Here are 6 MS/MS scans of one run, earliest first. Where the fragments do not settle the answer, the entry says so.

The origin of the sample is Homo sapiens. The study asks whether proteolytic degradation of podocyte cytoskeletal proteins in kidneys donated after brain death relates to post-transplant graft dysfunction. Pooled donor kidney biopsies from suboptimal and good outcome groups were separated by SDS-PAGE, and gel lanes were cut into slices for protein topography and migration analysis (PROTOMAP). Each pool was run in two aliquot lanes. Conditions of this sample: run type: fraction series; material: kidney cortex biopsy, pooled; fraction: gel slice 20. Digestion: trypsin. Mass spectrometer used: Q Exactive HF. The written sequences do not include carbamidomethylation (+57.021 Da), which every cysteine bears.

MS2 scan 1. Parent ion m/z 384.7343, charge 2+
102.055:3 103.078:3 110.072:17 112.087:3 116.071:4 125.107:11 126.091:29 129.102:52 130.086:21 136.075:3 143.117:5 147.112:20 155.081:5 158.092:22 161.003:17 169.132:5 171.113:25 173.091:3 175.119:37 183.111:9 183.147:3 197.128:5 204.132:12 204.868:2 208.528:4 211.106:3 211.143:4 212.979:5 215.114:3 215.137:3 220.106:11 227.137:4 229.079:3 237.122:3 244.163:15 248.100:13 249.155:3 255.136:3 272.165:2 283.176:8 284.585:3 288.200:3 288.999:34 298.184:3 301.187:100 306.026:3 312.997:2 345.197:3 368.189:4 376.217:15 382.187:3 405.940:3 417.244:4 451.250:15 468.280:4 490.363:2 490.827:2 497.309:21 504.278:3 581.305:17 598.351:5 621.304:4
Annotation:
301.19,y3
129.10,y1-H2O
171.11,b1
130.09,y1-NH3
497.31,y5
147.11,y1
451.25,b4-NH3
376.22,p-NH3(2+)
244.16,a2
204.13,y2
283.18,b5(2+)
169.13,int PV-CO
598.35,y6
143.12,a1
197.13,int PV
155.08,int PG
468.28,b4
249.16,y5(2+)
255.14,b2-NH3
272.17,b2
Candidates, best first:
- (ac)-KTPVPGK 0.90
Share of listed intensity explained: 52%; Bonds covered: 5 of 6; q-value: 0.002

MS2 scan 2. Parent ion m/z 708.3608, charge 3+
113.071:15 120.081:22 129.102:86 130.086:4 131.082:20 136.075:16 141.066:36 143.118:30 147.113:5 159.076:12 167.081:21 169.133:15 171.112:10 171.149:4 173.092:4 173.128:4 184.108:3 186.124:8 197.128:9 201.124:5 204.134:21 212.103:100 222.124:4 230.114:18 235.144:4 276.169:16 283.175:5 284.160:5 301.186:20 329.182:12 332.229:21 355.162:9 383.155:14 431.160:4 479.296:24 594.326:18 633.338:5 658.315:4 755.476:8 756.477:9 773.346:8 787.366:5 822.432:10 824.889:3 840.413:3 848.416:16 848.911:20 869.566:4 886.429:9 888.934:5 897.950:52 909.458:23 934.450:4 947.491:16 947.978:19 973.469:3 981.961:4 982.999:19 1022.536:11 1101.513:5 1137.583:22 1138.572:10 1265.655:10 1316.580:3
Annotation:
212.10,b3-H2O
129.10,y1-H2O
897.95,y16(2+)
141.07,b2-H2O
143.12,int AV-CO
479.30,y4
909.46,y8
120.08,imm. F
1137.58,y10
204.13,y2
332.23,y3
301.19,a4
131.08,a2
848.91,y15(2+) isotope
983.00,y18(2+)
230.11,b3
594.33,y5
848.42,y15(2+)
947.49,y17(2+)
276.17,int FK
383.16,int VN(-nh3)GE
329.18,b4
159.08,b2
1022.54,y9
171.11,int AV
822.43,y7
1265.66,y11
186.12,y2-H2O
147.11,y1
888.93,y16-H2O(2+)
633.34,y11(2+)
1101.51,b11
201.12,int LS
173.13,int LS-CO
130.09,y1-NH3
173.09,int TA
Candidates, best first:
- GTAVVN(-nh3)GEFKDLSLDDFKGK 0.70

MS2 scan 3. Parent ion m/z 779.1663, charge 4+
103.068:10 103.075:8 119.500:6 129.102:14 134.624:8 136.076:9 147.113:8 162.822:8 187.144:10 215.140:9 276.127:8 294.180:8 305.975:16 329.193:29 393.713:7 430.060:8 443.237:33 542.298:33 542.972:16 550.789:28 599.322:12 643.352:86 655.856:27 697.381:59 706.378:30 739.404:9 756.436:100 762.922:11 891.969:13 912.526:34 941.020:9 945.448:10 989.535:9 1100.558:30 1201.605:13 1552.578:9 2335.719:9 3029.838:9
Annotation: nothing assigned
Candidates, best first: no reliable match

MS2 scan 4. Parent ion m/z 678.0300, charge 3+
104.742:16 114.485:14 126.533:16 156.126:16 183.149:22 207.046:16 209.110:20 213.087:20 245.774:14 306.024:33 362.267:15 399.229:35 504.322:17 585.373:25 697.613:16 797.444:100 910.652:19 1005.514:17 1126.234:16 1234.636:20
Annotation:
797.44,y7
399.23,y7(2+)
585.37,y5
1234.64,b10
Candidates, best first:
- EVMDRFFPLVPDLLSPR selected as M+1 0.60

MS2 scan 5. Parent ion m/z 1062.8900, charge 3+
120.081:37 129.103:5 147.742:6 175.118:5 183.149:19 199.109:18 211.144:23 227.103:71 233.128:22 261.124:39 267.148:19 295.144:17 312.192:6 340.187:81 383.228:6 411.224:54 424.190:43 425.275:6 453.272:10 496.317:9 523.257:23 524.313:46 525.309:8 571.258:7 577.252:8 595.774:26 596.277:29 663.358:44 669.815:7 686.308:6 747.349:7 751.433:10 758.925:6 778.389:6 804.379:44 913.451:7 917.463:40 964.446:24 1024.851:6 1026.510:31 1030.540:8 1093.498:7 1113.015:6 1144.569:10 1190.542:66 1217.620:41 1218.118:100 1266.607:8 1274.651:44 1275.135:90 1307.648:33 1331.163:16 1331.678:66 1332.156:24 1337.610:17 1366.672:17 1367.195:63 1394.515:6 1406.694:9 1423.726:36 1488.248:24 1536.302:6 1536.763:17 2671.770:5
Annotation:
1218.12,y21(2+) isotope
1275.14,y22(2+)
340.19,b3
227.10,int PE
1331.68,y23(2+)
1190.54,y10
1367.20,y24(2+)
411.22,int PELA
524.31,b5
663.36,y5
1217.62,y21(2+)
120.08,imm. F
1423.73,y25(2+)
1026.51,y17(2+)
596.28,y10(2+) isotope
595.77,y10(2+)
1488.25,y26(2+)
964.45,y8
211.14,b2
183.15,a2
267.15,int FF-CO
199.11,int PE-CO
295.14,int FF
1337.61,y11
1536.76,y27(2+)
453.27,b4
496.32,a5
1266.61,y22-NH3(2+)
1093.50,y9
1024.85,y27(3+)
425.28,a4
758.93,b14(2+)
778.39,y6
312.19,a3
175.12,y1
Candidates, best first:
- IPELAIN(deam)PLGDRIINAFFPEGEDQVNFR selected as M+1 0.55
- IPELAINPLGDRIIN(deam)AFFPEGEDQVNFR selected as M+1 0.35
Source protein: Calcineurin B homologous protein 1 (CHP1, Q99653)

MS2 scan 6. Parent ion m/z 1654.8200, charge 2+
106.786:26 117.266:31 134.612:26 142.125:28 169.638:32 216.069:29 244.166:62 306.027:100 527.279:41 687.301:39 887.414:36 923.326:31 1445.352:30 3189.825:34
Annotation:
244.17,y2
527.28,y5
687.30,y6
887.41,b8
Candidates, best first:
- ITDNDIQSLVLEIEGTNVSTTYITCPADPK selected as M+1 0.50
- ITDNDIQSLVLEIEGTN(deam)VSTTYITCPADPK 0.05
Deamidation and a 13C precursor both add about 1 Da.